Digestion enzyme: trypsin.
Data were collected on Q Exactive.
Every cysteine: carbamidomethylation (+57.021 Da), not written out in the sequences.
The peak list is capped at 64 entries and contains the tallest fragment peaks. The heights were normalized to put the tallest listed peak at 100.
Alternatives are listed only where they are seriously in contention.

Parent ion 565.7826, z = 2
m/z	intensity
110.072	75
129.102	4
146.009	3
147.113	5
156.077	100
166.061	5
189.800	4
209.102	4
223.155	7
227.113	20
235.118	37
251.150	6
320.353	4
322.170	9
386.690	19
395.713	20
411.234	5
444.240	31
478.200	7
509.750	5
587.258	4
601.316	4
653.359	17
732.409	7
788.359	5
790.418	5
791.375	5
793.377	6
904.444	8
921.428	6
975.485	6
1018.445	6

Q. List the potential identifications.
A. AGDPHIEALAH
Estimated probability: 0.99
Competing matches: -

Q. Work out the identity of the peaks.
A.
156.077 → y1
227.113 → y2
411.234 → y4
653.359 → y6
790.418 → y7
395.713 → y7++
444.240 → y8++
478.200 → b5
791.375 → b8
904.444 → b9
975.485 → b10
209.102 → y2-H2O
223.155 → internal-HI-CO
235.118 → internal-PH
251.150 → internal-HI
110.072 → imm H

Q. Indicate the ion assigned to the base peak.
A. m/z 156.077: y1, the last residue (H), charge 1+.